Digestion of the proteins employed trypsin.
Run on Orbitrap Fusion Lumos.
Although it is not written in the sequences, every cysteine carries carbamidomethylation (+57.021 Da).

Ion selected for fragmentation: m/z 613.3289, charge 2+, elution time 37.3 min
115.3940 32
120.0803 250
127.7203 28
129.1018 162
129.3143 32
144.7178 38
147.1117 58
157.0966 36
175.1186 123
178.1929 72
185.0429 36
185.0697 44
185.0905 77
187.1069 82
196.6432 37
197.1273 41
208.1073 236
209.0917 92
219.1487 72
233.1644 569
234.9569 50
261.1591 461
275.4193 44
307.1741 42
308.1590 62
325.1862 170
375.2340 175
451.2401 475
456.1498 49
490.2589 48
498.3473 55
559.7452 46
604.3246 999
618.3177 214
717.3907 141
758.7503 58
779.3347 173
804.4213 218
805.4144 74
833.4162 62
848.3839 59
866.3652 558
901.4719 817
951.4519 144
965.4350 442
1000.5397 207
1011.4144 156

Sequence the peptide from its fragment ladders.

For precursor m/z 613.3289 and charge 2+: neutral mass 1224.643 Da.

The y series is read from the C-terminus and starts from water plus a proton (19.018):
y1 175.1186: +156.1008 = R
y3 375.2340: +200.1154 = maybe L/I + S, or T + V; order not shown
y4 490.2589: +115.0249 = D
y5 618.3177: +128.0588 = Q
y6 717.3907: +99.0730 = V
y7 804.4213: +87.0306 = S
y8 901.4719: +97.0506 = P
y9 1000.5397: +99.0678 = V
MH+ minus the last y ion: 225.11 = maybe P + Q; order not shown

These singly charged ions give only part of the sequence: [225.11 Da]VPSVQD[200.1154 Da]R.

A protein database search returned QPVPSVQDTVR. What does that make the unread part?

QP accounts for the 225.11 gap (calc. 225.111).
TV accounts for the 200.1154 gap (calc. 200.116).
The peptide's calculated mass is 1224.646 Da.

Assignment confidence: 0.99
Matched peaks:
m/z 175.1186: y1
m/z 375.2340: y3
m/z 490.2589: y4
m/z 618.3177: y5
m/z 717.3907: y6
m/z 804.4213: y7
m/z 901.4719: y8
m/z 451.2401: y8++
m/z 1000.5397: y9
m/z 325.1862: b3
m/z 208.1073: b2-H2O
m/z 209.0917: b2-NH3
m/z 307.1741: b3-H2O
m/z 308.1590: b3-NH3
m/z 833.4162: b8-H2O
m/z 604.3246: p-H2O++
m/z 157.0966: internal-PS-CO
m/z 185.0905: internal-PS
m/z 187.1069: internal-SV
m/z 197.1273: internal-PV